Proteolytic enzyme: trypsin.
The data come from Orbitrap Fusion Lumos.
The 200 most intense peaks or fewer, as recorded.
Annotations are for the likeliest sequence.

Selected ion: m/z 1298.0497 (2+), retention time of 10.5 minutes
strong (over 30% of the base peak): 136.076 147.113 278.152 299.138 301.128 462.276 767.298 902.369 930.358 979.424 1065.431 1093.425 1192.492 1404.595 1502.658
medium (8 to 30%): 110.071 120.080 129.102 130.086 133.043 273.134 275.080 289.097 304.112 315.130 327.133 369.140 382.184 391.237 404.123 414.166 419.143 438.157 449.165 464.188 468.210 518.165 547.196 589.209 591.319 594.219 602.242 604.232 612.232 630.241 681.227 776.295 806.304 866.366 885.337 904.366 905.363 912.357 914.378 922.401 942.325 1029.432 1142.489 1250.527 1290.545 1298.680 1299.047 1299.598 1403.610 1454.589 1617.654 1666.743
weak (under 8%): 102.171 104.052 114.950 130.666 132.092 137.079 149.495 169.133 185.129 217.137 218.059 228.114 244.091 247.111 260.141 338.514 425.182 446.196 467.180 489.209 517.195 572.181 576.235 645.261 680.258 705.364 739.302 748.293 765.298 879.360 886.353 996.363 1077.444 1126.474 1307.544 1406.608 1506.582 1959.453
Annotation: 930.358 b7, 1093.425 b8, 136.076 Y immonium, 299.138 a2, 902.369 a7, 301.128 int. YH, 1192.492 b9, 278.152 y2, 1065.431 a8, 979.424 y9, 462.276 y4, 1502.658 y14, 147.113 y1, 327.133 b2, 110.071 H immonium, 391.237 y3, 273.134 int. YH-CO, 129.102 y1-H2O, 315.130 int. NEA, 922.401 y8, 1142.489 y10, 133.043 C(cam) immonium, 630.241 b5, 275.080 int. C[Carbamidomethyl]N, 130.086 y1-NH3, 612.232 b5-H2O, 912.357 b7-H2O, 404.123 int. C[Carbamidomethyl]NE, 304.112 int. SSE, 414.166 b3, 591.319 y5, 120.080 F immonium, 602.242 a5, 1403.610 y13, 467.180 int. YSSE, 104.052 M immonium, 137.079 Y immonium isotope, 244.091 int. NE, 1126.474 y20-NH3++, 705.364 y6, 425.182 int. GGFY, 260.141 y2-H2O, 218.059 int. GC[Carbamidomethyl], 185.129 int. AL
Hits:
  YYSSEYHYVGGFYGGC[Carbamidomethyl]NEALMK	0.98
Mods: carbamidomethylation on C16
Formula: C118H159N27O36S2
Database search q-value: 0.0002
Neutral mass: 2594.085 Da